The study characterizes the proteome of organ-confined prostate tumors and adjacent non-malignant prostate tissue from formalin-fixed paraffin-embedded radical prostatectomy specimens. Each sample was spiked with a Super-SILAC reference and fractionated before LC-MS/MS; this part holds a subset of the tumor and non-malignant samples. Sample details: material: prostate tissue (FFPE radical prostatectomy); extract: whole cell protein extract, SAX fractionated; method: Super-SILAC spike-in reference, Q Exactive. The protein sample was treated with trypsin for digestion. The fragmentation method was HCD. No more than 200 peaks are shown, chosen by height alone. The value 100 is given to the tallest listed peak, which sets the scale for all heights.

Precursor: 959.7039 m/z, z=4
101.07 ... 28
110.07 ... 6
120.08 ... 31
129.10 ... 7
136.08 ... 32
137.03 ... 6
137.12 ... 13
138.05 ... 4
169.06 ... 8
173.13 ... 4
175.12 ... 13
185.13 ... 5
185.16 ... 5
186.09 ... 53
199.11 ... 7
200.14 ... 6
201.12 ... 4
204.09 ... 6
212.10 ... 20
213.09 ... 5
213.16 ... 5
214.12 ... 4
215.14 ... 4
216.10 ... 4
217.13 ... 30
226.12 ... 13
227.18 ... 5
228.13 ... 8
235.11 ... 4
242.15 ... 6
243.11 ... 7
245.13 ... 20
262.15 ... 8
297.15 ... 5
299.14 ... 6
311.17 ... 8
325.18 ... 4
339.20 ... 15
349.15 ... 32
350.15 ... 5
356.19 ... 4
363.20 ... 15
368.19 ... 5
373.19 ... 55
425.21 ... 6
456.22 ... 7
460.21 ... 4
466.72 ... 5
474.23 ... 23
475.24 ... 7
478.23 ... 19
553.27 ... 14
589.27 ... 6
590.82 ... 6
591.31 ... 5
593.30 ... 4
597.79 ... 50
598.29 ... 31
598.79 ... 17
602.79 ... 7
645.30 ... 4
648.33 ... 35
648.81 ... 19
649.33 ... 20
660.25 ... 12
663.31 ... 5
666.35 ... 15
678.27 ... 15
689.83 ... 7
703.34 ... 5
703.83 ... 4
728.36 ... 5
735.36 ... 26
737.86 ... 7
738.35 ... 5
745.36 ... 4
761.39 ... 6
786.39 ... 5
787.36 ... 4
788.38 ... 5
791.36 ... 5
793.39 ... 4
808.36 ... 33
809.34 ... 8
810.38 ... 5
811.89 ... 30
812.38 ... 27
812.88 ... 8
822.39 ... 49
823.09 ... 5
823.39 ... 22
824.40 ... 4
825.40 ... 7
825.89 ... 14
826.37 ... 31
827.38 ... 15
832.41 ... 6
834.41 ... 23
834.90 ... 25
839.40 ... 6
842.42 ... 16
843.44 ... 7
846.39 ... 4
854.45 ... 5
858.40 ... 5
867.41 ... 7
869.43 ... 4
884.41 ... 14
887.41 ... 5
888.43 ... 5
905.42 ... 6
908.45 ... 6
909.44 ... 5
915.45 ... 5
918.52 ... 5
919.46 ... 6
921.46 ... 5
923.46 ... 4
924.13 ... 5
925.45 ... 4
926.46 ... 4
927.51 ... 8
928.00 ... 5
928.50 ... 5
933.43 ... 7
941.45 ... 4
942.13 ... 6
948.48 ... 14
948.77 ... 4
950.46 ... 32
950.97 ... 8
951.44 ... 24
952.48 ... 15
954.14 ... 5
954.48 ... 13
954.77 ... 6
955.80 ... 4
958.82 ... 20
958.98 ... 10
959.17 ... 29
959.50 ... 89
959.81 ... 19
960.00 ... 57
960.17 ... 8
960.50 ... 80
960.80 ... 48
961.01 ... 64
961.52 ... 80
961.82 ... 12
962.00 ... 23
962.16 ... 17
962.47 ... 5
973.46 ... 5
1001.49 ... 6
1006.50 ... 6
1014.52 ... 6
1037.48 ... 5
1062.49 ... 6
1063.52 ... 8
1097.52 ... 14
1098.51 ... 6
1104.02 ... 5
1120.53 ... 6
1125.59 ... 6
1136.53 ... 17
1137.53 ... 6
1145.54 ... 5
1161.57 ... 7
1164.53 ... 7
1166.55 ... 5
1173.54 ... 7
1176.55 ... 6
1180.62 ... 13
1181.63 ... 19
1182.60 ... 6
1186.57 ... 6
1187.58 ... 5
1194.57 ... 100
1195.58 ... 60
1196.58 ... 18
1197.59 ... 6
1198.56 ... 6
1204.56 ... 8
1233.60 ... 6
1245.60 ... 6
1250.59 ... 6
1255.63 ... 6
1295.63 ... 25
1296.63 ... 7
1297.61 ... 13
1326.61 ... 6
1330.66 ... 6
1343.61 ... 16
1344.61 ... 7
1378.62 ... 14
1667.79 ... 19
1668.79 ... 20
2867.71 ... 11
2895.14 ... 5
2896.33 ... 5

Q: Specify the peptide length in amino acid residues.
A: 36 amino acid residues.

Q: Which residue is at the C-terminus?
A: Arginine, written R.

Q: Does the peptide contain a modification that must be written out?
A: Yes, the following: oxidation on M19.

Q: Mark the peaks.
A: 101.07 is immonium Q, 120.08 is immonium F, 136.08 is immonium Y, 169.06 is b2-NH3, 173.13 is int SL-CO, 175.12 is y1, 186.09 is b2, 199.11 is int TP, 201.12 is int SL, 212.10 is int PN, 214.12 is int NV, 216.10 is int QS, 242.15 is int QI, 243.11 is int NQ, 245.13 is y2-NH3, 262.15 is y2, 311.17 is int PNV, 325.18 is int LPN, 349.15 is b3, 350.15 is b3 isotope, 356.19 is int NQI, 363.20 is y3, 373.19 is int PFQ, 425.21 is int PNVN, 456.22 is int NVNQ, 460.21 is y4-H2O, 466.72 is y9-H2O++, 474.23 is int PFQT, 475.24 is int PFQT isotope, 478.23 is y4, 553.27 is int PNVNQ, 589.27 is y11-NH3++, 591.31 is y5, 597.79 is y11++, 598.29 is y11++ isotope, 598.79 is y11++ 2nd isotope, 648.33 is y6, 649.33 is y6 isotope, 703.34 is y13-H2O++, 735.36 is y7, 808.36 is b8-H2O, 809.34 is b8-NH3, 822.39 is y8, 823.39 is y8 isotope, 824.40 is y8 2nd isotope, 825.40 is y15-H2O++, 825.89 is y15-NH3++, 826.37 is b8, 827.38 is b8 isotope, 834.41 is y15++, 905.42 is b9-H2O, 933.43 is y9-NH3, 950.46 is y9, 1037.48 is b10, 1097.52 is y10, 1136.53 is b11, 1137.53 is b11 isotope, 1164.53 is y22-NH3++, 1176.55 is y11-H2O, 1194.57 is y11, 1195.58 is y11 isotope, 1196.58 is y11 2nd isotope, 1197.59 is y11 3rd isotope, 1250.59 is b12, 1295.63 is y12, 1296.63 is y12 isotope, 1378.62 is b13, 1667.79 is y15, 1668.79 is y15 isotope, 2896.33 is y27-NH3

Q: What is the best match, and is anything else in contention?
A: {"GQYYGGSLPNVNQIGSGTM[+15.9949]DLPFQTPFQSSGLDTSR": "99%"}

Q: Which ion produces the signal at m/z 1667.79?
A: m/z 1667.79 is y15: the last 15 residues (PFQTPFQSSGLDTSR), charge 1+.

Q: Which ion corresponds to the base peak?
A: m/z 1194.57 is labelled y11, which refers to the last 11 residues (PFQSSGLDTSR), charge 1+.